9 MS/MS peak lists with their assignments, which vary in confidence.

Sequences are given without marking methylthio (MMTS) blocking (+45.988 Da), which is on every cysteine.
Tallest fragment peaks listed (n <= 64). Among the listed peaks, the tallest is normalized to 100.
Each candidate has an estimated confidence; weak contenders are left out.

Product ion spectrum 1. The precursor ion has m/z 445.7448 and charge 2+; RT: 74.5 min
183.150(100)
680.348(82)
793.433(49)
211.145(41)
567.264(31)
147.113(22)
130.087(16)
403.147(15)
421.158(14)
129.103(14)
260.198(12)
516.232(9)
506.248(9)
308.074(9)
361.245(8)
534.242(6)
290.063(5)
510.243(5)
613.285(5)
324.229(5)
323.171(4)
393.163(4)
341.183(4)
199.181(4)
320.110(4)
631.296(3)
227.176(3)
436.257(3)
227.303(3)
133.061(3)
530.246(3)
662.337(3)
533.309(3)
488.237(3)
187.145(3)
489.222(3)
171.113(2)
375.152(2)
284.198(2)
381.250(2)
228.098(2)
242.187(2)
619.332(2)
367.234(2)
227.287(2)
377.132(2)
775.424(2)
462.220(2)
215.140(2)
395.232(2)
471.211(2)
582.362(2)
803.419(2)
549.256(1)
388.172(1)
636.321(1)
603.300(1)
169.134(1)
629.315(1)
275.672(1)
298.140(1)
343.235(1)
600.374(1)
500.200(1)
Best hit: PLLGCTIK, 90%
Explained intensity: 82%; Neutral mass: 889.475 Da; Order not shown by the fragments: none
Ion assignments: y1 147.113 | y2 260.198 | y3 361.245 | y4 510.243 | y5 567.264 | y6 680.348 | y7 793.433 | b2 211.145 | b3 324.229 | b4 381.250 | b5 530.246 | b6 631.296 | y1-H2O 129.103 | y1-NH3 130.087 | y2-H2O 242.187 | y3-H2O 343.235 | y5-H2O 549.256 | y6-H2O 662.337 | y7-H2O 775.424 | b6-H2O 613.285 | a2 183.150 | a6 603.300 | LG internal 171.113 | TI-CO internal 187.145 | LL-CO internal 199.181 | TI internal 215.140 | LL internal 227.176 | LLG internal 284.198 | GCT-H2O internal 290.063 | GCT internal 308.074 | LGC internal 320.110 | LGCT internal 421.158

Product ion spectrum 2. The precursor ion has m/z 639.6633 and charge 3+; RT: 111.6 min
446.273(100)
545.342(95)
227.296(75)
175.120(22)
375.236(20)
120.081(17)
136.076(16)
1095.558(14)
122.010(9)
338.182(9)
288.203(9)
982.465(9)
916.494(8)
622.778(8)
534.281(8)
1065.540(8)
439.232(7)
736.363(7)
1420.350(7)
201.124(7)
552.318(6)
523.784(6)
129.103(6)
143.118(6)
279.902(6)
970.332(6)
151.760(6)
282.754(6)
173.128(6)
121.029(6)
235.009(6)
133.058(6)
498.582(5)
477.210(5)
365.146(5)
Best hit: SLHTLFGDE(-h2o)LCKVASLR, 70%; or SLHTLFGD(-h2o)ELCKVASLR, 20%
The site of the modification is ambiguous.
Neutral mass: 1915.968 Da
Ion assignments, assuming the first: y1 175.120 | y2 288.203 | y3 375.236 | y4 446.273 | y5 545.342 | y9++ 523.784 | b2 201.124 | b3 338.182 | b4 439.232 | b5 552.318 | b9 982.465 | b10 1095.558 | b11++ 622.778 | b13++ 736.363 | a2 173.128 | Imm-F 120.081

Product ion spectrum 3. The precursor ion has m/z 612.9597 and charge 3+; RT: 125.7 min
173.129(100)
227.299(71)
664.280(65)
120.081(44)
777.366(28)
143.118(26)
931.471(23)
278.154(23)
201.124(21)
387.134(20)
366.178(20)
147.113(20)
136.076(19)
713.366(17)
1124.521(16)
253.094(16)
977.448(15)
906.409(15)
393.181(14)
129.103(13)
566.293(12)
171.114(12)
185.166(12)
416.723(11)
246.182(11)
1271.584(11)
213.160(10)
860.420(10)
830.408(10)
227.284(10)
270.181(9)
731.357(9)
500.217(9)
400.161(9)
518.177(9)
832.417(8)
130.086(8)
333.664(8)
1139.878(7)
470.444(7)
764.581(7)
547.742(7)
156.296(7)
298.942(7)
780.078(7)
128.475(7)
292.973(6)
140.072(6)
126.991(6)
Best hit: SLLDHFFAELGT(-h2o)MDMK, 85%; or anything else, 15%
Explained intensity: 65%; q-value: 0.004; Neutral mass: 1835.857 Da; Order not shown by the fragments: S1-L2, L3-H5, G11-M13
Ion assignments: y1 147.113 | y2 278.154 | y3 393.181 | y6 664.280 | y7 777.366 | y8 906.409 | y9 977.448 | y10 1124.521 | y11 1271.584 | b2 201.124 | b5 566.293 | b6 713.366 | b8 931.471 | y1-H2O 129.103 | y1-NH3 130.086 | a2 173.129 | LG-CO internal 143.118 | LG internal 171.114 | DH internal 253.094 | LDH internal 366.178 | GT(-h2o)MD internal 387.134 | DHF internal 400.161 | Imm-F 120.081

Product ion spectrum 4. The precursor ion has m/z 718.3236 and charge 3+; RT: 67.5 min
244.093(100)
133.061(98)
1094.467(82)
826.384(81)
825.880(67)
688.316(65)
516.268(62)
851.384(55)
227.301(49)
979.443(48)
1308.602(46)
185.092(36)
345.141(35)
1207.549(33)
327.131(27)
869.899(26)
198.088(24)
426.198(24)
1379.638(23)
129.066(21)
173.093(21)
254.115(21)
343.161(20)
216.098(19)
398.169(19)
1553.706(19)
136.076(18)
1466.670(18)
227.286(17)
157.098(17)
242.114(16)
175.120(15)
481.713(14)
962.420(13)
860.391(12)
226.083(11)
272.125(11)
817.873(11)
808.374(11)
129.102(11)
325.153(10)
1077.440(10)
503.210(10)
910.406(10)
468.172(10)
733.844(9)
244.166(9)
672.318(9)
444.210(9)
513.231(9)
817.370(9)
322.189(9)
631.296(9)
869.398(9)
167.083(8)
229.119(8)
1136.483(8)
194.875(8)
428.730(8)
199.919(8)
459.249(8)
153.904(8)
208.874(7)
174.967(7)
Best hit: N(deam)QTASPSSATLDQYGDGHFR, 70%; or NQ(deam)TASPSSATLDQYGDGHFR, 30%
The site of the modification is ambiguous.
Neutral mass: 2151.949 Da
Ion assignments, assuming the first: y1 175.120 | y2 322.189 | y3 459.249 | y4 516.268 | y5 631.296 | y6 688.316 | y7 851.384 | y7++ 426.198 | y8 979.443 | y9 1094.467 | y10 1207.549 | y11 1308.602 | y12 1379.638 | y13 1466.670 | y13++ 733.844 | y14 1553.706 | y15++ 825.880 | y16++ 869.398 | b2 244.093 | b3 345.141 | b5 503.210 | y8-NH3 962.420 | y8-NH3++ 481.713 | y9-NH3 1077.440 | y15-NH3++ 817.370 | y16-H2O++ 860.391 | b2-H2O 226.083 | b3-H2O 327.131 | b4-H2O 398.169 | a2 216.098 | SP-CO internal 157.098 | SP-H2O internal 167.083 | TA internal 173.093 | SP internal 185.092 | LD internal 229.119 | SPS-H2O internal 254.115 | SPS internal 272.125 | ASPS internal 343.161 | PSSAT internal 444.210 | Imm-Y 136.076 | y15-NH3++ iso1 817.873 | y15++ iso1 826.384

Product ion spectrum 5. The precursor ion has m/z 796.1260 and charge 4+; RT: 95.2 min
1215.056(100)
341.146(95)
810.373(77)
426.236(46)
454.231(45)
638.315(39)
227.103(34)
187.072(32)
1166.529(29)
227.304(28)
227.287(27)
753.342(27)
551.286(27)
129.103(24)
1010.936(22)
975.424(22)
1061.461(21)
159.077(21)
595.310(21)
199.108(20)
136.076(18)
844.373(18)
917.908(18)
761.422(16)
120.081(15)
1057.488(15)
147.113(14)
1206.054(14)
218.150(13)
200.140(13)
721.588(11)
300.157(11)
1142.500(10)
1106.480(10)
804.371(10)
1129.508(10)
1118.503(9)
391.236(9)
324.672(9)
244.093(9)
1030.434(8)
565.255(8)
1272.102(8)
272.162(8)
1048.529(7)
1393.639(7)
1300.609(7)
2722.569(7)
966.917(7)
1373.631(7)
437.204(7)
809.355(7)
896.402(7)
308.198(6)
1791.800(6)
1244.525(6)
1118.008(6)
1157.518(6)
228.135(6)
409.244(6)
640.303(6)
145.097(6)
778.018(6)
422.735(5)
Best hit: DAIPENLPPLTADFAEDKDVCKN(deam)YQEAK, 95%; or DAIPENLPPLTADFAEDKDVCKNYQ(deam)EAK, 5%
The site of the modification is ambiguous.
Explained intensity: 60%; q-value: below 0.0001; Neutral mass: 3180.475 Da; Order not shown by the fragments: D1-A2, P4-N6, L7-P8, A15-K18, C21-K22, Y24-E26
Ion assignments, assuming the first: y1 147.113 | y2 218.150 | y5 638.315 | y6 753.342 | y8 1030.434 | y9 1129.508 | y9++ 565.255 | y10 1244.525 | y14++ 844.373 | y15++ 917.908 | y16++ 975.424 | y17++ 1010.936 | y18++ 1061.461 | y19++ 1118.008 | y20++ 1166.529 | y20+++ 778.018 | b2 187.072 | b3 300.157 | b6 640.303 | y1-H2O 129.103 | y2-H2O 200.140 | y20-H2O++ 1157.518 | a2 159.077 | a3 272.162 | PE-CO internal 199.108 | PE internal 227.103 | NL internal 228.135 | EN internal 244.093 | LPP internal 308.198 | PEN internal 341.146 | PPLT internal 409.244 | IPEN internal 454.231 | PENLP internal 551.286 | PPLTAD internal 595.310 | Imm-F 120.081 | Imm-Y 136.076 | y19++ iso1 1118.503

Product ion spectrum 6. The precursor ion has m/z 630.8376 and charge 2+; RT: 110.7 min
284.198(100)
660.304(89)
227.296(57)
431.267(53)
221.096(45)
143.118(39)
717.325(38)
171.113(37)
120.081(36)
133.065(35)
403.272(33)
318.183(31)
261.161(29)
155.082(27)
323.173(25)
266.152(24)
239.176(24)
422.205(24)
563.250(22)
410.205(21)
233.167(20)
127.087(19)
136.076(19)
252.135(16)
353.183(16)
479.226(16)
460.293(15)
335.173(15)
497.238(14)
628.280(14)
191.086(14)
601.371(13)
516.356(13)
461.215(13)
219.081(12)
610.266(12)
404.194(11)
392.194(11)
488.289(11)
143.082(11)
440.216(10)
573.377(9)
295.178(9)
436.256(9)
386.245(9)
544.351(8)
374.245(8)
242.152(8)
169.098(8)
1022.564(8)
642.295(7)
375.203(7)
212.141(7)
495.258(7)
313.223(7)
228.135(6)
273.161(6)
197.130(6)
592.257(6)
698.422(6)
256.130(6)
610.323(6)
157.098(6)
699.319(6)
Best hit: GIIFLGPPASSMA, 99%
Explained intensity: 66%; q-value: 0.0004; Neutral mass: 1259.661 Da; Order not shown by the fragments: G1-I2, P8-S11, M12-A13
Ion assignments: y2 221.096 | y6 563.250 | y7 660.304 | y8 717.325 | b2 171.113 | b3 284.198 | b4 431.267 | b5 544.351 | b6 601.371 | b7 698.422 | y7-H2O 642.295 | y8-H2O 699.319 | b11-H2O 1022.564 | a2 143.118 | a4 403.272 | a5 516.356 | a6 573.377 | GP-CO internal 127.087 | GP internal 155.082 | PA internal 169.098 | SM-CO internal 191.086 | SM internal 219.081 | IF-CO internal 233.167 | GPP internal 252.135 | PAS internal 256.130 | IF internal 261.161 | PPA internal 266.152 | FLG internal 318.183 | GPPA internal 323.173 | PPAS internal 353.183 | IIF internal 374.245 | PPASS internal 440.216 | Imm-F 120.081

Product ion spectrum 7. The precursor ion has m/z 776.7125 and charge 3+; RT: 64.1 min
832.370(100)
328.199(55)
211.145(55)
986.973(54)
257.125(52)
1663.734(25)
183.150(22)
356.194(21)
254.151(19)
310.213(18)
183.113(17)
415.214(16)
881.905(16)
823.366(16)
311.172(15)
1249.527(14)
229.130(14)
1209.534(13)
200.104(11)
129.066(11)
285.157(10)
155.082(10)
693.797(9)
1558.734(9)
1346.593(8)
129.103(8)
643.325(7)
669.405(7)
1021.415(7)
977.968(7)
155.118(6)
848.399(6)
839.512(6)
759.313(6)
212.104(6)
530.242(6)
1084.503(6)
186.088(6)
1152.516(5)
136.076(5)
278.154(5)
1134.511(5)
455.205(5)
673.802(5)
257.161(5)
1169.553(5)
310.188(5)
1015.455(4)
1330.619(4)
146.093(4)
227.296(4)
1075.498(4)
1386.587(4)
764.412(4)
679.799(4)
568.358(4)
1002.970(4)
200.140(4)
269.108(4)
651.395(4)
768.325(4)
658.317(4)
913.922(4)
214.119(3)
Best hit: GAAGVPLVPGYHGHEQDIDHMK, 99%
Explained intensity: 75%; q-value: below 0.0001; Neutral mass: 2327.116 Da; Order not shown by the fragments: G1-A2, P6-L7, P9-Y11, E15-D17, M21-K22
Ion assignments: y2 278.154 | y3 415.214 | y4 530.242 | y5 643.325 | y8 1015.455 | y9 1152.516 | y10 1209.534 | y11 1346.593 | y11++ 673.802 | y14 1663.734 | y14++ 832.370 | y15++ 881.905 | y17++ 986.973 | b2 129.066 | b3 200.104 | b4 257.125 | b5 356.194 | y1-H2O 129.103 | y9-H2O 1134.511 | y14-H2O++ 823.366 | y17-H2O++ 977.968 | a4 229.130 | a5 328.199 | PG internal 155.082 | PL-CO internal 183.150 | PL internal 211.145 | GVP internal 254.151 | HM internal 269.108 | VPL internal 310.213 | PGYH internal 455.205 | Imm-Y 136.076

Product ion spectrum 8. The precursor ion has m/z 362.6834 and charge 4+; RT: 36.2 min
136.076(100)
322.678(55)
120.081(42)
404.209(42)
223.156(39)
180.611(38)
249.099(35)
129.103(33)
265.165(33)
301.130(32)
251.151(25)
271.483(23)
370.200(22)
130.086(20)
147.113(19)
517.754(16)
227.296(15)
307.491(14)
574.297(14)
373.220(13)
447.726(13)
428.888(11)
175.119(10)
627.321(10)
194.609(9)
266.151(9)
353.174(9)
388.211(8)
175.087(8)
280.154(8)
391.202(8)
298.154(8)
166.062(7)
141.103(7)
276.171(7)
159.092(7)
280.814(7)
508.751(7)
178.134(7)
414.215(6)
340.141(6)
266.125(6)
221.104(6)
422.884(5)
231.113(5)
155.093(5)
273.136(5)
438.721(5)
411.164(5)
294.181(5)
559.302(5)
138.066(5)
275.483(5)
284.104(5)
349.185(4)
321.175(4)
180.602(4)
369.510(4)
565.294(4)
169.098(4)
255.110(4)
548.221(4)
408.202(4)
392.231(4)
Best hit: YHLGT(-h2o)SYDRPTR, 70%; or YHLGTS(-h2o)YDRPTR, 15%
The site of the modification is ambiguous.
Neutral mass: 1446.704 Da
Ion assignments, assuming the first: y1 175.119 | y2 276.171 | y3 373.220 | y4++ 265.165 | y5++ 322.678 | y6++ 404.209 | y7++ 447.726 | y9++ 517.754 | y10++ 574.297 | y11+++ 428.888 | b2 301.130 | b3 414.215 | y5-NH3 627.321 | y7-H2O++ 438.721 | y9-H2O++ 508.751 | y10-H2O++ 565.294 | a2 273.136 | HL-CO internal 223.156 | HL internal 251.151 | Imm-Y 136.076

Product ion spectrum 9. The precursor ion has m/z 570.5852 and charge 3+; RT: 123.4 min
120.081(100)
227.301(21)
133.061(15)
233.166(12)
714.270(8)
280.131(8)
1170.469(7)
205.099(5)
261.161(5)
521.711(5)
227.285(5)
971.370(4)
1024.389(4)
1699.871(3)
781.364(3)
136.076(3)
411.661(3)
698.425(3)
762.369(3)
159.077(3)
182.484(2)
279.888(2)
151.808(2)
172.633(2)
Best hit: LFEGNEEQAAGFLFGG plus an aluminium ion in place of three protons (+23.958 Da), site not determined, 40%; or anything else, 60%
Neutral mass: 1708.734 Da
Ion assignments: y2 133.061 | y3 280.131 | b2 261.161 | b6 714.270 | b8 971.370 | b11 1170.469 | a2 233.166 | GF internal 205.099 | Imm-F 120.081

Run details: Species sampled: Arabidopsis thaliana. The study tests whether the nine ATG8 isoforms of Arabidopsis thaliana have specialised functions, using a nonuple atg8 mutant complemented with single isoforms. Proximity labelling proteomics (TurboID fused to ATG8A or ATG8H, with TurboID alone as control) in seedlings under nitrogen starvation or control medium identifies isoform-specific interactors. Conditions of this sample: strain: Col-0; material: seedlings, 7-day-old; extract: streptavidin pull-down of biotinylated proteins, on-bead trypsin digest. Proteins were proteolysed with trypsin. Fragmentation: HCD; instrument: Orbitrap Exploris 480.